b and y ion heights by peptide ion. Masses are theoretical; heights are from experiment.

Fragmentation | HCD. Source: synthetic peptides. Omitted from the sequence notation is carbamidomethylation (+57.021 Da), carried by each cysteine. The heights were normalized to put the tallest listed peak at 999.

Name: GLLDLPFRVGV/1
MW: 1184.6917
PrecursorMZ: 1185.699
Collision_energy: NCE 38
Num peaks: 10
171.11 110 b2
274.18 18 y3
284.20 100 b3
399.22 172 b4
430.28 69 y4
512.31 59 b5
577.35 21 y5
674.40 190 y6
787.48 999 y7
912.53 71 b8

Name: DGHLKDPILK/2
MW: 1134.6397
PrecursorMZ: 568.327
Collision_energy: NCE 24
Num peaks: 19
147.11 162 y1
260.20 224 y2
310.11 220 b3
373.28 6 y3
382.19 8 b7++
423.20 151 b4
438.73 57 b8++
470.33 999 y4
482.30 261 y8++
495.27 135 b9++
510.81 438 y9++
551.29 99 b5
585.36 75 y5
666.32 832 b6
713.46 182 y6
763.37 14 b7
826.54 154 y7
876.46 186 b8
989.54 203 b9

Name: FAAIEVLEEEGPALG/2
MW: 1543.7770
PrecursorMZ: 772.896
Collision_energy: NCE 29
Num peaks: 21
189.12 807 y2
219.11 393 b2
260.16 49 y3
290.15 732 b3
357.21 541 y4
403.23 292 b4
414.23 354 y5
532.28 514 b5
543.28 129 y6
631.34 999 b6
672.32 150 y7
744.43 480 b7
801.36 100 y8
873.47 364 b8
914.45 101 y9
1002.51 315 b9
1013.51 38 y10
1131.56 272 b10
1188.58 701 b11
1285.63 61 b12
1356.67 230 b13

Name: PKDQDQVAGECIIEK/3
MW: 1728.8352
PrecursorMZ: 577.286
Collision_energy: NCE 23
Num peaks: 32
147.11 57 y1
226.15 42 b2
276.16 94 y2
292.64 27 b5++
331.68 14 y5++
341.18 22 b3
356.67 138 b6++
389.24 86 y3
396.20 17 y6++
406.20 321 b7++
424.71 98 y7++
441.72 185 b8++
460.23 331 y8++
469.24 18 b4
470.23 19 b9++
502.32 45 y4
509.77 52 y9++
534.75 41 b10++
573.79 17 y10++
584.27 54 b5
614.77 14 b11++
662.35 214 y5
671.31 54 b12++
712.33 221 b6
791.40 115 y6
792.37 64 b14++
811.39 260 b7
816.90 20 y14++
848.42 999 y7
882.43 52 b8
919.46 979 y8
1018.52 104 y9